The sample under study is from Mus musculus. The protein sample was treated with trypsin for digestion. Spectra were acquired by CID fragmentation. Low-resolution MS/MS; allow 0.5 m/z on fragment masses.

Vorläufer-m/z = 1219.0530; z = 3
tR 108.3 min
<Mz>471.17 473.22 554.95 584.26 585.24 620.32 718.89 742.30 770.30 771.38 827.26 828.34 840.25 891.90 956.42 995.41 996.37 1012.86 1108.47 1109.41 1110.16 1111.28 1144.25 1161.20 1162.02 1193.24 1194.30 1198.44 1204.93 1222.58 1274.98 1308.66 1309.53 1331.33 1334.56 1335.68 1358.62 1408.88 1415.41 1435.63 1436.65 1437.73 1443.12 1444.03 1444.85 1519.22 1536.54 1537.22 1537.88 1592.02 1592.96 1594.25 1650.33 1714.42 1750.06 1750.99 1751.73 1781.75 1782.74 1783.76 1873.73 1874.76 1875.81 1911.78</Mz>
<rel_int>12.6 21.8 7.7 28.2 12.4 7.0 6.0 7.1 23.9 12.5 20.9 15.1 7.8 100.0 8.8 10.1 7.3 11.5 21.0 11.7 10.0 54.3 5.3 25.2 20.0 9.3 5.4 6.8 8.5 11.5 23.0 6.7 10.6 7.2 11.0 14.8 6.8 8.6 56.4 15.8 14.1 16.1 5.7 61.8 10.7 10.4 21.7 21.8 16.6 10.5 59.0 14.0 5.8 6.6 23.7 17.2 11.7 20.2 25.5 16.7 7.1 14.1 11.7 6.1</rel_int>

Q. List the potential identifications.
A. [TMT6plex]-QLLWGPALLITPVLEPGK[TMT6plex]TEVTGYFPK[TMT6plex]
Confidence: 0.99

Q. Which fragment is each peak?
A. b2 471.17, y2 473.22, b8(2+) 554.95, b3 584.26, b3 isotope 585.24, y3 620.32, a4 742.30, b4 770.30, b4 isotope 771.38, b5 827.26, y5 840.25, y12(2+) 891.90, y13(2+) or y23-18(3+) 956.42, b7 995.41, b7 isotope 996.37, y14(2+) 1012.86, b8 1108.47, b8 isotope 1109.41, y17(2+) 1161.20, b18(2+) 1193.24, b20(2+) 1308.66, b10 1334.56, b11 1435.63, y23(2+) 1443.12, y24(2+) 1536.54, b25(2+) 1592.02, y25(2+) 1592.96, y12 1781.75, y12 isotope 1782.74, b15 1873.73

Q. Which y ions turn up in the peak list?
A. y2, y3, y5, y12, y14, y17, y23, y24 and y25.

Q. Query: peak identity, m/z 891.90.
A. The signal at m/z 891.90 is annotated y12(2+): the last 12 residues (PGKTEVTGYFPK), charge 2+.

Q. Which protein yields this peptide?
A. Lysosomal alpha-glucosidase (Gaa, P70699), residues 743 to 769.

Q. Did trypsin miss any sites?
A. Yes, 1: after K18.